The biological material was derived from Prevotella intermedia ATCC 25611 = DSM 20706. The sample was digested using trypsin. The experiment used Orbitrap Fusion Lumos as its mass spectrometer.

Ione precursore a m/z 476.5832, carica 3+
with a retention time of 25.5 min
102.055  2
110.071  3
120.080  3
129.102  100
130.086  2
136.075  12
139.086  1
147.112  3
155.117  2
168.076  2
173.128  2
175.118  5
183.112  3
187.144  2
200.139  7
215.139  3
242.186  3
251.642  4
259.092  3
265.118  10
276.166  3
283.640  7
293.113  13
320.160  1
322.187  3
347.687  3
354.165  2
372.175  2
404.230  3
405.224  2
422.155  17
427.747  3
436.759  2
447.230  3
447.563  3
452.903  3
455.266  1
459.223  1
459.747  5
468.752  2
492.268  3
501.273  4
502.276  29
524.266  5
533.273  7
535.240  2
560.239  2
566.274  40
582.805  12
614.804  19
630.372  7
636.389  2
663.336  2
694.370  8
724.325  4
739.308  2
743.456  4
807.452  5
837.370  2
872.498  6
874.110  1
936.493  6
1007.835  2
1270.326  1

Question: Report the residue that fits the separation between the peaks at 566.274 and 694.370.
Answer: Subtraction gives 128.096, which matches the residue mass of lysine (K) (128.095).

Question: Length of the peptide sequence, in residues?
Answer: 11 amino acid residues.

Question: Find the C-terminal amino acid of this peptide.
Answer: R, arginine.

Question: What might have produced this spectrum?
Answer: AKYEELKPM(+15.99)FR
Posterior probability: 99%

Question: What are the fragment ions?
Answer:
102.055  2 E immonium
110.071  3 unknown
120.080  3 F immonium
129.102  100 unknown
130.086  2 unknown
136.075  12 Y immonium
139.086  1 unknown
147.112  3 unknown
155.117  2 unknown
168.076  2 unknown
173.128  2 unknown
175.118  5 y1
183.112  3 b2-NH3
187.144  2 unknown
200.139  7 b2
215.139  3 unknown
242.186  3 unknown
251.642  4 y4-CH4SO(2+)
259.092  3 unknown
265.118  10 unknown
276.166  3 unknown
283.640  7 y4(2+)
293.113  13 unknown
320.160  1 unknown
322.187  3 y2
347.687  3 y5(2+)
354.165  2 int. EEL-H2O
372.175  2 int. EEL
404.230  3 y6(2+)
405.224  2 y3-CH4SO
422.155  17 int. YEE
427.747  3 unknown
436.759  2 unknown
447.230  3 unknown
447.563  3 unknown
452.903  3 y10(3+)
455.266  1 unknown
459.223  1 unknown
459.747  5 y7-H2O(2+)
468.752  2 y7(2+)
492.268  3 unknown
501.273  4 y8-CH4SO(2+)
502.276  29 y4-CH4SO
524.266  5 y8-H2O(2+)
533.273  7 y8(2+)
535.240  2 int. YEEL
560.239  2 unknown
566.274  40 y4
582.805  12 y9-CH4SO(2+)
614.804  19 y9(2+)
630.372  7 y5-CH4SO
636.389  2 unknown
663.336  2 unknown
694.370  8 y5
724.325  4 unknown
739.308  2 unknown
743.456  4 y6-CH4SO
807.452  5 y6
837.370  2 unknown
872.498  6 y7-CH4SO
874.110  1 unknown
936.493  6 y7
1007.835  2 unknown
1270.326  1 unknown